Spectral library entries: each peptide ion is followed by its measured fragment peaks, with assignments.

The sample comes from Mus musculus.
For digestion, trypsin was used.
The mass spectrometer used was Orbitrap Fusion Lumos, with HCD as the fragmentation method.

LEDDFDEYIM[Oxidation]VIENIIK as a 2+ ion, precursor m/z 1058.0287
(120.081 m/z, 0.193) "imm. F"
(138.055 m/z, 0.453)
(147.113 m/z, 0.250) "y(1)"
(152.596 m/z, 0.216)
(178.219 m/z, 0.939)
(178.238 m/z, 0.402)
(204.088 m/z, 0.301)
(215.139 m/z, 0.406) "a(2)"
(243.134 m/z, 0.406) "b(2)"
(245.165 m/z, 0.411)
(273.159 m/z, 0.391)
(274.092 m/z, 0.368)
(352.814 m/z, 0.258)
(401.219 m/z, 0.572)
(507.168 m/z, 0.268)
(616.372 m/z, 0.648) "y(5)"
(729.454 m/z, 0.606) "y(6)"
(734.425 m/z, 0.464)
(735.287 m/z, 0.513) "b(6)"
(828.528 m/z, 0.368) "y(7)"
(864.328 m/z, 0.408) "b(7)"
(975.557 m/z, 1.000) "y(8)"
(1027.389 m/z, 0.367) "b(8)"
(1088.640 m/z, 0.991) "y(9)"
(1224.620 m/z, 0.626)
(1251.701 m/z, 0.866) "y(10)"
(1380.734 m/z, 0.622) "y(11)"
(1495.769 m/z, 0.875) "y(12)"
(1714.867 m/z, 0.490)
ID confidence: fairly confident, 90%

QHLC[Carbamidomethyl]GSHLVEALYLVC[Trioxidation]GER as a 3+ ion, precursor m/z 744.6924
(110.071 m/z, 0.024) "imm. H"
(136.076 m/z, 0.098) "imm. Y"
(175.120 m/z, 0.289) "y(1)"
(178.222 m/z, 0.051)
(185.165 m/z, 0.043) "internal LV-CO"
(201.124 m/z, 0.030)
(213.160 m/z, 0.041) "internal LV"
(248.115 m/z, 0.031) "b(2)-H2O"
(249.099 m/z, 0.107) "b(2)-NH3"
(266.125 m/z, 0.038) "b(2)"
(277.156 m/z, 0.032) "internal LY"
(300.156 m/z, 0.028) "internal VEA"
(304.163 m/z, 0.210) "y(2)"
(343.173 m/z, 0.124) "y(3)-H2O"
(361.184 m/z, 1.000) "y(3)"
(361.236 m/z, 0.033)
(379.209 m/z, 0.046) "b(3)"
(387.678 m/z, 0.029)
(388.171 m/z, 0.049)
(401.674 m/z, 0.113) "b(7)-H2O++"
(402.170 m/z, 0.112) "b(7)-NH3++"
(410.681 m/z, 0.076) "b(7)++"
(411.230 m/z, 0.027)
(430.206 m/z, 0.042)
(444.209 m/z, 0.026) "y(7)++"
(444.716 m/z, 0.056)
(453.225 m/z, 0.032)
(458.216 m/z, 0.111) "b(8)-H2O++"
(458.710 m/z, 0.157) "b(8)-NH3++"
(467.224 m/z, 0.131) "b(8)++"
(469.241 m/z, 0.026)
(494.168 m/z, 0.171) "y(4)-H2O"
(494.250 m/z, 0.039)
(507.753 m/z, 0.063) "b(9)-H2O++"
(508.248 m/z, 0.087) "b(9)-NH3++"
(512.179 m/z, 0.450) "y(4)"
(516.756 m/z, 0.067) "b(9)++"
(552.767 m/z, 0.030)
(558.287 m/z, 0.030)
(572.273 m/z, 0.156) "b(10)-H2O++"
(572.768 m/z, 0.271) "b(10)-NH3++"
(581.278 m/z, 0.157) "b(10)++"
(607.792 m/z, 0.303) "b(11)-H2O++"
(608.288 m/z, 0.547) "b(11)-NH3++"
(611.246 m/z, 0.207) "y(5)"
(616.798 m/z, 0.429) "b(11)++"
(628.342 m/z, 0.049)
(650.340 m/z, 0.052)
(650.834 m/z, 0.058)
(659.343 m/z, 0.072)
(664.335 m/z, 0.150) "b(12)-H2O++"
(664.833 m/z, 0.200) "b(12)-NH3++"
(673.341 m/z, 0.272) "b(12)++"
(706.322 m/z, 0.033) "y(6)-H2O"
(724.330 m/z, 0.222) "y(6)"
(731.867 m/z, 0.029)
(732.368 m/z, 0.040)
(733.017 m/z, 0.028)
(738.691 m/z, 0.080) "parent-H2O+++"
(741.382 m/z, 0.033)
(754.870 m/z, 0.254) "b(13)++"
(767.385 m/z, 0.024)
(802.418 m/z, 0.097) "b(14)-H2O++"
(803.346 m/z, 0.059)
(805.419 m/z, 0.025)
(811.419 m/z, 0.172) "b(14)++"
(820.365 m/z, 0.024) "b(7)"
(851.950 m/z, 0.025) "b(15)-H2O++"
(852.434 m/z, 0.034) "b(15)-NH3++"
(860.951 m/z, 0.058) "b(15)++"
(869.392 m/z, 0.046) "y(7)-H2O"
(872.979 m/z, 0.071)
(873.463 m/z, 0.045)
(873.940 m/z, 0.034)
(885.451 m/z, 0.031)
(886.452 m/z, 0.048)
(887.392 m/z, 0.323) "y(7)"
(896.418 m/z, 0.028)
(915.432 m/z, 0.031) "b(8)-H2O"
(916.418 m/z, 0.038) "b(8)-NH3"
(933.447 m/z, 0.023) "b(8)"
(967.471 m/z, 0.039)
(1000.477 m/z, 0.083) "y(8)"
(1001.499 m/z, 0.067)
(1002.479 m/z, 0.031)
(1015.486 m/z, 0.050) "b(9)-NH3"
(1032.509 m/z, 0.033) "b(9)"
(1071.514 m/z, 0.053) "y(9)"
(1072.534 m/z, 0.029)
(1080.567 m/z, 0.033)
(1144.528 m/z, 0.033) "b(10)-NH3"
(1213.655 m/z, 0.067)
(1215.562 m/z, 0.085) "b(11)-NH3"
(1232.572 m/z, 0.028) "b(11)"
(1299.622 m/z, 0.032) "y(11)"
(1328.642 m/z, 0.060) "b(12)-NH3"
(1329.616 m/z, 0.034)
(1345.668 m/z, 0.024) "b(12)"
(1356.706 m/z, 0.023)
(1491.713 m/z, 0.025) "b(13)-NH3"
ID confidence: fairly confident, 90%

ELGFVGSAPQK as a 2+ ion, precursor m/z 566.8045
(110.071 m/z, 0.027)
(120.081 m/z, 0.284) "imm. F"
(120.226 m/z, 0.013)
(125.937 m/z, 0.014)
(129.102 m/z, 0.040) "y(1)-H2O"
(130.086 m/z, 0.030) "y(1)-NH3"
(136.075 m/z, 0.048)
(147.112 m/z, 0.051) "y(1)"
(151.983 m/z, 0.015)
(159.468 m/z, 0.017)
(171.076 m/z, 0.017)
(173.093 m/z, 0.017)
(175.120 m/z, 0.020)
(177.103 m/z, 0.091) "internal GF-CO"
(178.225 m/z, 0.059)
(181.246 m/z, 0.017)
(188.670 m/z, 0.017)
(193.096 m/z, 0.069)
(194.103 m/z, 0.021)
(197.128 m/z, 0.082)
(201.123 m/z, 0.026)
(205.098 m/z, 0.036) "internal GF"
(207.113 m/z, 0.020)
(215.140 m/z, 0.413) "a(2)"
(217.081 m/z, 0.031)
(223.108 m/z, 0.029)
(225.125 m/z, 0.163) "b(2)-H2O"
(226.120 m/z, 0.064) "internal PQ"
(243.134 m/z, 0.107) "b(2)"
(244.166 m/z, 0.020)
(254.150 m/z, 0.067)
(266.952 m/z, 0.020)
(290.114 m/z, 0.020)
(300.157 m/z, 0.093) "b(3)"
(354.213 m/z, 0.025) "y(3)-H2O"
(372.226 m/z, 0.413) "y(3)"
(401.220 m/z, 0.283)
(417.254 m/z, 0.021) "internal LGFV"
(419.228 m/z, 0.079) "a(4)"
(429.213 m/z, 0.179) "b(4)-H2O"
(433.210 m/z, 0.026)
(443.261 m/z, 0.093) "y(4)"
(447.226 m/z, 0.052) "b(4)"
(500.290 m/z, 0.077)
(528.281 m/z, 0.033) "b(5)-H2O"
(530.297 m/z, 0.067) "y(5)"
(569.308 m/z, 0.046) "y(6)-H2O"
(570.291 m/z, 0.023) "y(6)-NH3"
(577.292 m/z, 0.094)
(585.305 m/z, 0.041) "b(6)-H2O"
(587.317 m/z, 1.000) "y(6)"
(676.368 m/z, 0.043)
(677.366 m/z, 0.078)
(686.386 m/z, 0.683) "y(7)"
(803.429 m/z, 0.064)
(806.425 m/z, 0.021)
(824.435 m/z, 0.035)
(833.456 m/z, 0.107) "y(8)"
(833.883 m/z, 0.021)
(872.469 m/z, 0.025) "y(9)-H2O"
(890.477 m/z, 0.716) "y(9)"
(910.456 m/z, 0.027)
(911.475 m/z, 0.112)
(916.516 m/z, 0.028)
(1048.702 m/z, 0.024)
ID confidence: confident, 99%

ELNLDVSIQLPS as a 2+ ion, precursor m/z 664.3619
(120.081 m/z, 0.037)
(130.065 m/z, 0.014)
(136.076 m/z, 0.010)
(159.092 m/z, 0.012)
(173.129 m/z, 0.013) "internal SI-CO"
(178.231 m/z, 0.059)
(183.151 m/z, 0.012) "internal LP-CO"
(185.093 m/z, 0.013) "y(2)-H2O"
(201.124 m/z, 0.020) "internal SI"
(203.103 m/z, 1.000) "y(2)"
(211.144 m/z, 0.018) "internal LP"
(211.949 m/z, 0.011)
(215.140 m/z, 0.033) "a(2)"
(225.124 m/z, 0.022) "b(2)-H2O"
(228.136 m/z, 0.020) "internal LN"
(233.166 m/z, 0.013)
(242.152 m/z, 0.044) "internal IQ"
(243.108 m/z, 0.013)
(243.134 m/z, 0.028) "b(2)"
(316.187 m/z, 0.103) "y(3)"
(329.182 m/z, 0.088) "a(3)"
(339.169 m/z, 0.060) "b(3)-H2O"
(343.165 m/z, 0.033) "internal NLD"
(357.181 m/z, 0.048) "b(3)"
(371.507 m/z, 0.011)
(377.198 m/z, 0.014)
(424.258 m/z, 0.030)
(425.247 m/z, 0.013)
(426.238 m/z, 0.011) "y(4)-H2O"
(433.737 m/z, 0.020)
(442.276 m/z, 0.048)
(444.249 m/z, 0.019) "y(4)"
(452.257 m/z, 0.038) "b(4)-H2O"
(456.247 m/z, 0.017) "internal LNLD"
(470.266 m/z, 0.024) "b(4)"
(509.588 m/z, 0.014)
(522.259 m/z, 0.019)
(525.279 m/z, 0.014)
(539.287 m/z, 0.026)
(541.348 m/z, 0.013)
(543.287 m/z, 0.016)
(550.261 m/z, 0.014)
(567.280 m/z, 0.061) "b(5)-H2O"
(568.275 m/z, 0.018) "b(5)-NH3"
(571.290 m/z, 0.031)
(585.294 m/z, 0.046) "b(5)"
(624.341 m/z, 0.013)
(633.715 m/z, 0.012)
(638.360 m/z, 0.022)
(639.352 m/z, 0.018)
(656.361 m/z, 0.050) "a(6)"
(666.349 m/z, 0.052) "b(6)-H2O"
(667.332 m/z, 0.050) "b(6)-NH3"
(681.361 m/z, 0.012)
(684.356 m/z, 0.079) "b(6)"
(685.369 m/z, 0.016)
(735.377 m/z, 0.024)
(736.370 m/z, 0.022)
(753.382 m/z, 0.058) "b(7)-H2O"
(767.391 m/z, 0.031)
(770.413 m/z, 0.020)
(771.403 m/z, 0.059) "b(7)"
(780.438 m/z, 0.019)
(794.456 m/z, 0.015)
(848.459 m/z, 0.017)
(849.432 m/z, 0.020)
(864.934 m/z, 0.050)
(865.458 m/z, 0.028)
(866.459 m/z, 0.079) "b(8)-H2O"
(883.515 m/z, 0.015)
(884.484 m/z, 0.025) "b(8)"
(961.002 m/z, 0.014)
(994.537 m/z, 0.019) "b(9)-H2O"
(995.516 m/z, 0.028) "b(9)-NH3"
(1012.531 m/z, 0.077) "b(9)"
(1013.556 m/z, 0.030)
(1107.626 m/z, 0.034) "b(10)-H2O"
(1125.619 m/z, 0.070) "b(10)"
(1237.834 m/z, 0.015)
(1312.924 m/z, 0.015)
ID confidence: confident, 99%